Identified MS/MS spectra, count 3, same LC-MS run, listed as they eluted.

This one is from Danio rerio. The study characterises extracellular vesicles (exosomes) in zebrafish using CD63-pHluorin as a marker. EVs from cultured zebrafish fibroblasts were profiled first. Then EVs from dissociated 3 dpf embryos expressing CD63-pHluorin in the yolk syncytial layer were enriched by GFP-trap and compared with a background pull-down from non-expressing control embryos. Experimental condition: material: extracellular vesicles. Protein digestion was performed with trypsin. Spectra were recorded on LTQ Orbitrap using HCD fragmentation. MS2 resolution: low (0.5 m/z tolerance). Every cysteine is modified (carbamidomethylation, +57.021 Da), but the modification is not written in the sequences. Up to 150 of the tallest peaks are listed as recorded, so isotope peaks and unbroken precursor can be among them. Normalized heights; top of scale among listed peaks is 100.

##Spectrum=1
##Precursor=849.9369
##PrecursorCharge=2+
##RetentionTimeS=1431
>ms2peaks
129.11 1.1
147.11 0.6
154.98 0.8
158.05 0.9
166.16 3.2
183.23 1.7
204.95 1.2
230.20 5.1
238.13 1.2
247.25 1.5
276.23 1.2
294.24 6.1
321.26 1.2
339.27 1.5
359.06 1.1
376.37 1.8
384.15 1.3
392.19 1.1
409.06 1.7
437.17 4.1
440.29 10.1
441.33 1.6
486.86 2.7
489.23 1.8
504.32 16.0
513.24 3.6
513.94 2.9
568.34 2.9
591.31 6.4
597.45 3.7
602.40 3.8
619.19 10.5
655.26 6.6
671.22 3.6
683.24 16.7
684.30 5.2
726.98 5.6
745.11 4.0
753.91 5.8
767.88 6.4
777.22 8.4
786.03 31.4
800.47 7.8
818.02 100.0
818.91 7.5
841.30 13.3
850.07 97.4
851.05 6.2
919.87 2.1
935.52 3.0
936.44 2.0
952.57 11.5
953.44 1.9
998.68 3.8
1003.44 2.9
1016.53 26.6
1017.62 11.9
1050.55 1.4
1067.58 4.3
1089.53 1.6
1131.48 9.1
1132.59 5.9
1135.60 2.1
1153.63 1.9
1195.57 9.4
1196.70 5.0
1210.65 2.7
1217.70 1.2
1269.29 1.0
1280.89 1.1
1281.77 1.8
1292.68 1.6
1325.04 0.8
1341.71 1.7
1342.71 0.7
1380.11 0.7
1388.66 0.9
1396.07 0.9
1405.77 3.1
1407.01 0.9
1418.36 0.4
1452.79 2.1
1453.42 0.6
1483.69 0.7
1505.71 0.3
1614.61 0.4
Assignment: VM[Oxidation]GNAGHPSSLKPIM[Oxidation]K - 99%
Peak identities: 147.11 is y_1 | 294.24 is y_2 | 504.32 is y_4 | 1016.53 is y_9 | 1210.65 is y_11 | 1452.79 is y_14 | 726.98 is y_14^2+ | 800.47 is y_15^2+ | 683.24 is b_7 | 1067.58 is b_11 | 1195.57 is b_12 | 1405.77 is b_14 | 777.22 is b_15^2+ | 998.68 is y_9-H2O | 1135.60 is y_10-H2O | 568.34 is y_10-H2O^2+ | 655.26 is a_7 | 684.30 is b_7 isotope | 1017.62 is y_9 isotope | 1196.70 is b_12 isotope

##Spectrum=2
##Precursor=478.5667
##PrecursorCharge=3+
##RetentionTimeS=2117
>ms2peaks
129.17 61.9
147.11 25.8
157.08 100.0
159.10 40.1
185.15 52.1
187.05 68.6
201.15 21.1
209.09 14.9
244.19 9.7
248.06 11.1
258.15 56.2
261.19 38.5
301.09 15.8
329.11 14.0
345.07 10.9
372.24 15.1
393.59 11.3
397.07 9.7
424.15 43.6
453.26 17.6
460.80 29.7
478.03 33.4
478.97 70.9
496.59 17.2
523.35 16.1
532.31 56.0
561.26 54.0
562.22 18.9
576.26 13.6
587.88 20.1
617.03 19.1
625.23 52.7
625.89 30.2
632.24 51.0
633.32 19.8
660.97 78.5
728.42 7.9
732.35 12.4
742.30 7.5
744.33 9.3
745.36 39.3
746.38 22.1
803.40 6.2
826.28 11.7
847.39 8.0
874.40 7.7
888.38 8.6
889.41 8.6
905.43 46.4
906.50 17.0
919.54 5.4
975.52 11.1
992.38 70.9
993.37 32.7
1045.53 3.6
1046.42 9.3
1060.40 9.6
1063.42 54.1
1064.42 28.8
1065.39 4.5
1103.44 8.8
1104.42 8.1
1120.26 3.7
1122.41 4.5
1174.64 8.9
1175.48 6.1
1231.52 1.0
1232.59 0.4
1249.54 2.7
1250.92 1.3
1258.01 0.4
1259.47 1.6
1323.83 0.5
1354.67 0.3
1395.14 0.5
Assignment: IAGEASCLAHYNK - 99%
Peak identities: 147.11 is y_1 | 261.19 is y_2 | 424.15 is y_3 | 561.26 is y_4 | 632.24 is y_5 | 745.36 is y_6 | 905.43 is y_7 | 453.26 is y_7^2+ | 992.38 is y_8 | 1063.42 is y_9 | 532.31 is y_9^2+ | 1249.54 is y_11 | 625.23 is y_11^2+ | 660.97 is y_12^2+ | 185.15 is b_2 | 345.07 is b_7^2+ | 129.17 is y_1-H2O | 244.19 is y_2-NH3 | 728.42 is y_6-NH3 | 888.38 is y_7-NH3 | 1045.53 is y_9-H2O | 1046.42 is y_9-NH3 | 523.35 is y_9-H2O^2+ | 157.08 is a_2 | 496.59 is y_8^2+ or b_10-H2O^2+ | 562.22 is y_4 isotope | 633.32 is y_5 isotope | 746.38 is y_6 isotope | 906.50 is y_7 isotope | 993.37 is y_8 isotope | 1064.42 is y_9 isotope

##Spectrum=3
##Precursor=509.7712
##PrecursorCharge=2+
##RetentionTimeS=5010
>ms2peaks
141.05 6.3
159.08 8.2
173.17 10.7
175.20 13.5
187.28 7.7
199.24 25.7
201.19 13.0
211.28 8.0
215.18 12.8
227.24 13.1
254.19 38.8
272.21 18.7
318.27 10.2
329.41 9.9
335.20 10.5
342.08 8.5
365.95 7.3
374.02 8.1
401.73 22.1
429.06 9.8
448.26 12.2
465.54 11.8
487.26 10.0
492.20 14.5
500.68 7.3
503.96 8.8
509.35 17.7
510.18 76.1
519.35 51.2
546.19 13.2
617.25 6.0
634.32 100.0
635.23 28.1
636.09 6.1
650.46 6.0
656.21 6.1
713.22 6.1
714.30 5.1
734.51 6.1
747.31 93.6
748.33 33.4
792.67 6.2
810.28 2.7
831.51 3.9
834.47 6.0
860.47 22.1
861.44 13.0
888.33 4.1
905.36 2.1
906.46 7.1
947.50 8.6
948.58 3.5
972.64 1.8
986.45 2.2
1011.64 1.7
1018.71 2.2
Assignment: ASLLDALCR - 99%
Peak identities: 175.20 is y_1 | 335.20 is y_2 | 448.26 is y_3 | 519.35 is y_4 | 634.32 is y_5 | 747.31 is y_6 | 860.47 is y_7 | 947.50 is y_8 | 159.08 is b_2 | 272.21 is b_3 | 617.25 is y_5-NH3 | 141.05 is b_2-H2O | 254.19 is b_3-H2O | 635.23 is y_5 isotope | 748.33 is y_6 isotope | 861.44 is y_7 isotope | 948.58 is y_8 isotope